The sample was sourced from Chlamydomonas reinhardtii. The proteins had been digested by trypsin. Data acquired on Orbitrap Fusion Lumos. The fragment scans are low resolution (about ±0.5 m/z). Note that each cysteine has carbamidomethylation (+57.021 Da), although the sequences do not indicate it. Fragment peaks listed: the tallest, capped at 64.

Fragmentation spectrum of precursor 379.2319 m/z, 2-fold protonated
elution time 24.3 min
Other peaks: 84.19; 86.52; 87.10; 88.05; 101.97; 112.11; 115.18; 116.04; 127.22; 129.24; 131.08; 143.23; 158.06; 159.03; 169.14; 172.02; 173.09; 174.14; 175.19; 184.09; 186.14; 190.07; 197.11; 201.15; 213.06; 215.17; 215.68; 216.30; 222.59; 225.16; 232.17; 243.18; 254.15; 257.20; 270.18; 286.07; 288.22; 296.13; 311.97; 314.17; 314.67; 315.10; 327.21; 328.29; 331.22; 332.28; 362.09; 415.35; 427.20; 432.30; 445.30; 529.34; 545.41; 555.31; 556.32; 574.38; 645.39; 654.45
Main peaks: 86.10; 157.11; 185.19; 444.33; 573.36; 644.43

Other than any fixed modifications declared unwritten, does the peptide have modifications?
None.

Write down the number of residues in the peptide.
The peptide is 7 residues long.

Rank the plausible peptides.
1) LAELVGR - fairly high
2) ALELVGR - very low
Another sequence also explains some of the peaks.

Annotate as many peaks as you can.
175.19 is y1 | 232.17 is y2 | 331.22 is y3 | 444.33 is y4 | 573.36 is y5 | 644.43 is y6 | 185.19 is b2 | 314.17 is b3 | 215.17 is y2-NH3 | 555.31 is y5-H2O | 157.11 is a2 or y1-H2O | 445.30 is y4 iso1 | 574.38 is y5 iso1 | 645.39 is y6 iso1

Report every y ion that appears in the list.
y1, y2, y3, y4, y5 and y6.